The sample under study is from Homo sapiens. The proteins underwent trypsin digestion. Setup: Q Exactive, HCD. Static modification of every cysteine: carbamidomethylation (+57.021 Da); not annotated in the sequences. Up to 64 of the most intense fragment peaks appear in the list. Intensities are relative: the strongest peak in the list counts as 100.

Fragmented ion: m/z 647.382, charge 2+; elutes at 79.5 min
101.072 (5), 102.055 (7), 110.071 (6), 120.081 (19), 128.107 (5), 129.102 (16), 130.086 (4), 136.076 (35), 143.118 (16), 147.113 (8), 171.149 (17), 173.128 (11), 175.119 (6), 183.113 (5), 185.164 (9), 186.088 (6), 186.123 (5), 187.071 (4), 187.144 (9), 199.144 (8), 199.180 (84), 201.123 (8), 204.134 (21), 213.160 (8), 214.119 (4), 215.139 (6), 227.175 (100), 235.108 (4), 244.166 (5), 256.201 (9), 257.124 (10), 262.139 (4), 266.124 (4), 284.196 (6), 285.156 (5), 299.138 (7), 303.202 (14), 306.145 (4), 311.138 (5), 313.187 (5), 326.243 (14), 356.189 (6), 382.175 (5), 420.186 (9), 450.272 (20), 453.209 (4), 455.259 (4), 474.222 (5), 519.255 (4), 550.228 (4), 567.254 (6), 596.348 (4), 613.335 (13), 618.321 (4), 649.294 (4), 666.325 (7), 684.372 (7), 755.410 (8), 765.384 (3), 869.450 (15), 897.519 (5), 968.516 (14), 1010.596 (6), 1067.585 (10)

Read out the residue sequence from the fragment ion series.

The precursor is at m/z 647.382, its charge is 2+, and its neutral mass is 1292.749 Da.

y-ion ladder, read starting at the C-terminus, from H2O plus a proton (19.018):
y1 147.113: +128.095 = K
y2 204.134: +57.021 = G
y3 303.202: +99.068 = V
y4 450.272: +147.070 = F
y5 613.335: +163.063 = Y
y6 684.372: +71.037 = A
y7 755.410: +71.038 = A
y8 869.450: +114.040 = N
y9 968.516: +99.066 = V
y10 1067.585: +99.069 = V
Delta mass, final y ion to intact peptide (MH+): 226.17 = tentatively L/I + L/I

With a proton (1.007) as the starting point, the b ladder from the N-terminus reads:
b2 227.175: +226.168 = tentatively L/I + L/I
b3 326.243: +99.068 = V

From these steps alone: [226.168 Da]VVNAAYFVGK.

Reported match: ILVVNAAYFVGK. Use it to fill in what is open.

The gap of 226.168 is IL, calculated 226.168.
Total: 1292.749 Da calculated, 1292.749 Da from the precursor.

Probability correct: 99%
Annotated peaks:
* 120.081 = F immonium
* 129.102 = y1-H2O
* 130.086 = y1-NH3
* 136.076 = Y immonium
* 147.113 = y1
* 171.149 = internal-VV-CO
* 185.164 = internal-LV-CO
* 186.088 = internal-NA
* 186.123 = y2-H2O
* 199.144 = internal-VV
* 199.180 = a2
* 204.134 = y2
* 213.160 = internal-LV
* 214.119 = internal-VN
* 227.175 = b2
* 235.108 = internal-AY
* 257.124 = internal-NAA
* 285.156 = internal-VNA
* 303.202 = y3
* 306.145 = internal-AAY
* 311.138 = internal-YF
* 313.187 = internal-VVN
* 326.243 = b3
* 382.175 = internal-AYF
* 420.186 = internal-NAAY
* 450.272 = y4
* 613.335 = y5
* 684.372 = y6
* 755.410 = y7
* 869.450 = y8
* 968.516 = y9
* 1067.585 = y10